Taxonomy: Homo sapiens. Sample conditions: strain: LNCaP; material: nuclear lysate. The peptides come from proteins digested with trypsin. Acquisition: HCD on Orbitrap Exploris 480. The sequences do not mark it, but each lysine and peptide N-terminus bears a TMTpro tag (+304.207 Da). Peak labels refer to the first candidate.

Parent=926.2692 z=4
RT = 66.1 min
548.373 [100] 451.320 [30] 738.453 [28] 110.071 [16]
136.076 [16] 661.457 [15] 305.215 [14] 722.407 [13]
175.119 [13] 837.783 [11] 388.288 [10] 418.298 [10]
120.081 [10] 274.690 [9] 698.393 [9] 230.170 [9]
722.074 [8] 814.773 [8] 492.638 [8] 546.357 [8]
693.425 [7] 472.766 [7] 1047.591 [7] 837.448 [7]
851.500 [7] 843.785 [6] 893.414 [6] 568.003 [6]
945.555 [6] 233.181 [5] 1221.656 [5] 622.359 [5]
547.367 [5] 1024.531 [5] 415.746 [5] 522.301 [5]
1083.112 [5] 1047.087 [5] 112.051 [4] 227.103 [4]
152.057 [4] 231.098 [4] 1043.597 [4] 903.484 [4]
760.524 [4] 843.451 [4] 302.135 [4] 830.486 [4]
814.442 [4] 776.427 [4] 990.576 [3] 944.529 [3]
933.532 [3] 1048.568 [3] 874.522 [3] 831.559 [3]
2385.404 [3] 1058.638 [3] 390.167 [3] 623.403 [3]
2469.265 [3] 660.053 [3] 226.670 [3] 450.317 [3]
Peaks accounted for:
- y(1) +K, 451.320
- y(2) +P, 548.373
- y(2)^2, 274.690
- y(3) +L, 661.457
- y(4) +V, 760.524
- y(5) +A, 831.559
- b(1) +I, 418.298
- b(2) +Q, 546.357
- b(3) +F, 693.425
- b(4) +H, 830.486
- b(4)^2, 415.746
- b(5) +N, 944.529
- b(5)^2, 472.766
- b(6) +V, 1043.597
- b(6)^2, 522.301
- b(7)^2 +K, 738.453
- b(7)^3, 492.638
- b(9)^2 +PE, 851.500
- b(9)^3, 568.003
- b(10)^3 +Y, 622.359
- b(11)^3 +L, 660.053
- b(12)^2 +D, 1047.087
- b(12)^3, 698.393
- b(13)^3 +A, 722.074
- b(14)^3 +Y, 776.427
- b(15)^3 +N, 814.442
- b(16)^3 +S, 843.451
- int(PE), 227.103
- int(TE), 231.098
- int(TEA), 302.135
- int(PEY), 390.167
- imm(H), 110.071
- imm(F), 120.081
- imm(Y), 136.076
- tag ion, 305.215
- b(13)^3 isotope, 722.407
- b(15)^3 isotope, 814.773
- b(16)^3 isotope, 843.785
- b(12)^2 isotope, 1047.591
Sequence: IQFHNVKPEYLDAYNSLTEAVLPK
Confidence: 0.99
Other contenders: none found
Precursor error: -4.7 ppm | Share of listed intensity explained: 76% | Bond coverage: 20 of 23 | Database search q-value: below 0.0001 | Protein match: Protein NipSnap homolog 1 (NIPSNAP1, Q9BPW8)